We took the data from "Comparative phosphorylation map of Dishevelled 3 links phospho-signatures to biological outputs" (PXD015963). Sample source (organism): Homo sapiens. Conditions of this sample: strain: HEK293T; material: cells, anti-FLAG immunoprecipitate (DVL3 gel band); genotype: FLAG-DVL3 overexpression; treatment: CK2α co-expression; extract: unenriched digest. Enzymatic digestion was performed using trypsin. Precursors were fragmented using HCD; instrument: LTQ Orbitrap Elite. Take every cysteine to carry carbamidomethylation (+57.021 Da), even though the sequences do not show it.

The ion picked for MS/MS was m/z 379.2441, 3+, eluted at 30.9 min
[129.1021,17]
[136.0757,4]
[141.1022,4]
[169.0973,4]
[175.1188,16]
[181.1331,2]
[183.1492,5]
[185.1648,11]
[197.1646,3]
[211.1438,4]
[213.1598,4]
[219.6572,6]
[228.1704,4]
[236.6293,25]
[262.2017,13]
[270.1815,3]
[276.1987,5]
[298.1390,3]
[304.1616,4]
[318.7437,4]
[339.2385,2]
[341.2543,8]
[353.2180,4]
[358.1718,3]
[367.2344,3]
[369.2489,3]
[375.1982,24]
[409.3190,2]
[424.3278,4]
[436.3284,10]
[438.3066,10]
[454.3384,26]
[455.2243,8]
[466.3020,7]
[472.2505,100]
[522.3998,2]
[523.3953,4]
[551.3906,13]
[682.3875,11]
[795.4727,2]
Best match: LVKLPLPAER
Certainty: 0.99
Elemental formula: C53H94N14O13; Calculated mass: 1134.7125 Da; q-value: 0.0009; Taxon: Homo sapiens; Neutral mass: 1134.710 Da; Specificity: one end was not made by the enzyme; Order not fixed by the main ion series: L1-V2
Explained peaks:
| m/z | ion |
|---|---|
| 141.1022 | int(PA-CO) |
| 169.0973 | int(PA) |
| 175.1188 | y1 |
| 183.1492 | int(LP-CO) |
| 185.1648 | a2 |
| 211.1438 | int(LP) |
| 213.1598 | b2 |
| 228.1704 | int(VK) |
| 236.6293 | y4 2+ |
| 276.1987 | b5 2+ |
| 298.1390 | int(PAE) |
| 304.1616 | y2 |
| 339.2385 | int(KLP) |
| 341.2543 | b3 |
| 358.1718 | y3-NH3 |
| 375.1982 | y3 |
| 436.3284 | b4-H2O |
| 438.3066 | int(VKLP) |
| 454.3384 | b4 |
| 455.2243 | y4-NH3 |
| 472.2505 | y4 |
| 523.3953 | a5 |
| 551.3906 | b5 |
| 682.3875 | y6 |
| 795.4727 | y7 |